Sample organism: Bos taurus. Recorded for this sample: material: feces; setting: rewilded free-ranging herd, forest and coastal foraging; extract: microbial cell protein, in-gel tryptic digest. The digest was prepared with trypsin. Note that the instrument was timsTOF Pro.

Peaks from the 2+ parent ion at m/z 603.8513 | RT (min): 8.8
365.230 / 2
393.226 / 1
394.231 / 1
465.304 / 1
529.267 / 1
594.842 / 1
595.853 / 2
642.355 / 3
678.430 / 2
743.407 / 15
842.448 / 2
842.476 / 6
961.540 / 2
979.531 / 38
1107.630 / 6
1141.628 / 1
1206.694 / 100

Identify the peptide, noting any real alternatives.
VKHVTLEQPR
Confidence: 0.99

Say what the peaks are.
529.267 y4 | 642.355 y5 | 743.407 y6 | 842.476 y7 | 979.531 y8 | 1107.630 y9 | 365.230 b3 | 678.430 b6 | 594.842 p-18^2 | 1206.694 p

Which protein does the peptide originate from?
Beta-2-microglobulin (B2M, P01888), residues 101 to 110; it is shared, with other genes numbering 2.

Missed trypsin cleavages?
missed=1; after K2.

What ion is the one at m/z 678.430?
m/z 678.430 is labelled b6, which refers to the first 6 residues (VKHVTL), charge 1+.

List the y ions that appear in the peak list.
y4, y5, y6, y7, y8 and y9.